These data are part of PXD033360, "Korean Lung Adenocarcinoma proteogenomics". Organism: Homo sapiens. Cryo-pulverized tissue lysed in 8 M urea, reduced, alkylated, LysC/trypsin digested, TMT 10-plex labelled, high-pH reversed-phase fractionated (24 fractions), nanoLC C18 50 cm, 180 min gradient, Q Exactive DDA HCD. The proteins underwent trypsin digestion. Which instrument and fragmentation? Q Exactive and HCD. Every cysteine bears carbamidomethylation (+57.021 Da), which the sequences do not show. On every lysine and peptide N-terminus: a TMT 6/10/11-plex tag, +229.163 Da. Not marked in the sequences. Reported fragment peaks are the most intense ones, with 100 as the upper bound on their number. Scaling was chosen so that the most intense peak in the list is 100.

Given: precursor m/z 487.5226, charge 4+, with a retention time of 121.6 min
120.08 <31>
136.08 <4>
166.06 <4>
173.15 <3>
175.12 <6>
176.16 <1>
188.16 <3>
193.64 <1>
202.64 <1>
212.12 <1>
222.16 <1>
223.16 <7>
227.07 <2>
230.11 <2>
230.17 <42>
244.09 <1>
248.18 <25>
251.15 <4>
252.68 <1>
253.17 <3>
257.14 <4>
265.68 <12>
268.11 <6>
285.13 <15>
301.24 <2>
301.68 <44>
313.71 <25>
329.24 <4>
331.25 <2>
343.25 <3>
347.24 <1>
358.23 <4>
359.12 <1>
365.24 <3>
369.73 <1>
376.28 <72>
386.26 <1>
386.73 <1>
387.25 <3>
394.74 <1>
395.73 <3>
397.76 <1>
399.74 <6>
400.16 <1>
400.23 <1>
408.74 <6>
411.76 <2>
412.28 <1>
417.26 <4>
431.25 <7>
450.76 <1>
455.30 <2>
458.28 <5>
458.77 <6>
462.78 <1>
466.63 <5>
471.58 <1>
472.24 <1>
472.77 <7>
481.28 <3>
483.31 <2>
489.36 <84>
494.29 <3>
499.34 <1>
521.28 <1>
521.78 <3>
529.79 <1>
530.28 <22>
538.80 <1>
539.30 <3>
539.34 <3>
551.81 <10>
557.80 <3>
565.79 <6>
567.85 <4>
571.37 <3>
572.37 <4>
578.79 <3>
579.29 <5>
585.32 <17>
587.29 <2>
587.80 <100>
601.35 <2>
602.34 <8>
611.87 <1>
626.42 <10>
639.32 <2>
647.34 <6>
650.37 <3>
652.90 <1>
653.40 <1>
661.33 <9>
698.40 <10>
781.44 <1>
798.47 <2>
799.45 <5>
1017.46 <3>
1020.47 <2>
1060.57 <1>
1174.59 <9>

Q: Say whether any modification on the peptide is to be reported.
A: Nope.

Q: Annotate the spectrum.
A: y1 = 376.28, y2 = 489.36, y3 = 626.42, y3(2+) = 313.71, y4(2+) = 387.25, b1(2+) = 193.64, b3 = 602.34, b3(2+) = 301.68, b5(2+) = 408.74, b6(2+) = 472.77, b7(2+) = 530.28, b8 = 1174.59, b8(2+) = 587.80, b9(2+) = 661.33, y7-NH3(2+) = 557.80, b3-NH3 = 585.32, b4-NH3 = 698.40, b5-H2O = 798.47, b5-NH3 = 799.45, b5-H2O(2+) = 399.74, b7-NH3(2+) = 521.78, b8-H2O(2+) = 578.79, b8-NH3(2+) = 579.29, internal HL-CO = 223.16, internal TQ = 230.11, internal QD = 244.09, internal HL = 251.15, internal FH-CO = 257.14, internal FH = 285.13, internal QDD = 359.12, internal DFH = 400.16, F immonium = 120.08, intact tag = 230.17

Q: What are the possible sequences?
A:
  RTDLTQDDFHLK 99%